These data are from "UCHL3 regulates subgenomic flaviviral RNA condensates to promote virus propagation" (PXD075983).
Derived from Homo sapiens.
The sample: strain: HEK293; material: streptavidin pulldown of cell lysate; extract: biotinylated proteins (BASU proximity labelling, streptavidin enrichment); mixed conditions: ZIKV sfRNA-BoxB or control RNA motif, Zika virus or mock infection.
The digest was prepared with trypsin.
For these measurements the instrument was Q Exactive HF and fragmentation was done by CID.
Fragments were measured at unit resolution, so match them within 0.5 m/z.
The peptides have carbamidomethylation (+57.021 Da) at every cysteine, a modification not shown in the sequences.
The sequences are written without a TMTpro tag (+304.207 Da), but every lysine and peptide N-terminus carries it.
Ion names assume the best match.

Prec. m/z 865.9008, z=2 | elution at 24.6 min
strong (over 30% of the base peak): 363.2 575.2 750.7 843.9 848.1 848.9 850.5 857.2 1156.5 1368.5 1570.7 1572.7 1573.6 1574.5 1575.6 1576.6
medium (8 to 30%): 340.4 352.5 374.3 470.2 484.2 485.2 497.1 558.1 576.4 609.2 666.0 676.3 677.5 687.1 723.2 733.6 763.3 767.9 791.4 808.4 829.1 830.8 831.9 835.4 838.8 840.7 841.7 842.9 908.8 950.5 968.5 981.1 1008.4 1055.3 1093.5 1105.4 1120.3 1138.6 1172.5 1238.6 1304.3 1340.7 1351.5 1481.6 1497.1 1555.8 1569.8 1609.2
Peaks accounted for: 363.2 y3 +STR, 575.2 y5 +PD, 676.3 y6 +T, 763.3 y7 +S, 850.5 y8 +S, 1008.4 y10 +SA, 609.2 b3 +SGC, 723.2 b4 +N, 968.5 b7 +SAS, 1055.3 b8 +S, 1156.5 b9 +T, 1368.5 b11 +PD, 558.1 y5-NH3, 1105.4 y11-NH3, 1351.5 b11-NH3, 857.2 precursor-H2O++
Candidate: SGCNSASSTPDSTR [99%]
PTMs: only the fixed ones | Elemental formula: C60[13C]7H112N20[15N]2O29S | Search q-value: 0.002 | From protein: DNA topoisomerase 2-binding protein 1 (TOPBP1, Q92547) | Protein's organism: Homo sapiens | Stretches of unproven order: S1-C3, S5-A6, P10-D11, S12-R14